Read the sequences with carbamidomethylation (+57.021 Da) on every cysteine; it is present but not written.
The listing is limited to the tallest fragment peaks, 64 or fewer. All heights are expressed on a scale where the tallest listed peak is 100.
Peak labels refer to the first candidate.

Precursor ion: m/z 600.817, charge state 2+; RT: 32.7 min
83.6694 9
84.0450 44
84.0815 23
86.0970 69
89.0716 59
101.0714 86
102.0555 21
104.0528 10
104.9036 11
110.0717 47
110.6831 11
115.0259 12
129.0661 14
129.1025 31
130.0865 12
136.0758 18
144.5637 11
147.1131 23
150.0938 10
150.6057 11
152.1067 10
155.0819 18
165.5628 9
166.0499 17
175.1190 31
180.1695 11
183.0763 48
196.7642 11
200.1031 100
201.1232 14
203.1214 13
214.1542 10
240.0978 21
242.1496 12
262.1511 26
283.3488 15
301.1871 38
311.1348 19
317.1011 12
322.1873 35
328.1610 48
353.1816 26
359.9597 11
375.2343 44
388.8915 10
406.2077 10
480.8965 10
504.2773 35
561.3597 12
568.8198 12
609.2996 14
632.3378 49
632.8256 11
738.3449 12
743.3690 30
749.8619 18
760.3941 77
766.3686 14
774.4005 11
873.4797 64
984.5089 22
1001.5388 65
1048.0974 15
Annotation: y1 +R (175.1190); y2 +S (262.1511); y3 +L (375.2343); y4 +E (504.2773); y5 +Q (632.3378); y6 +Q (760.3941); y7 +L (873.4797); y8 +Q (1001.5388); b2 +AQ (200.1031); b3 +Q (328.1610); y6-NH3 (743.3690); y8-NH3 (984.5089); b2-NH3 (183.0763); b3-NH3 (311.1348); int. LS (201.1232); int. QL-CO (214.1542); int. QL (242.1496); imm E-H2O (84.0450); imm L/I (86.0970); imm Q (101.0714); imm E (102.0555)
Peptide call: AQQLQQELSR (prob. 0.90)
Modified residues: none; Formula: C49H85N17O18; Monoisotopic mass: 1199.6258 Da; Bond coverage: 8 of 9; Protein match: CDK5 regulatory subunit associated protein 3 (cdk5rap3, A0A8C4IG65); Protein positions: 136-145; Protein's organism: Dicentrarchus labrax

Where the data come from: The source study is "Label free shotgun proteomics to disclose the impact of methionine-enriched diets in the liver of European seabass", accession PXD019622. Sample source (organism): Dicentrarchus labrax. Conditions of this sample: material: liver; time: 85 days of feeding. Cleavage enzyme: trypsin. The spectra were recorded on Q Exactive.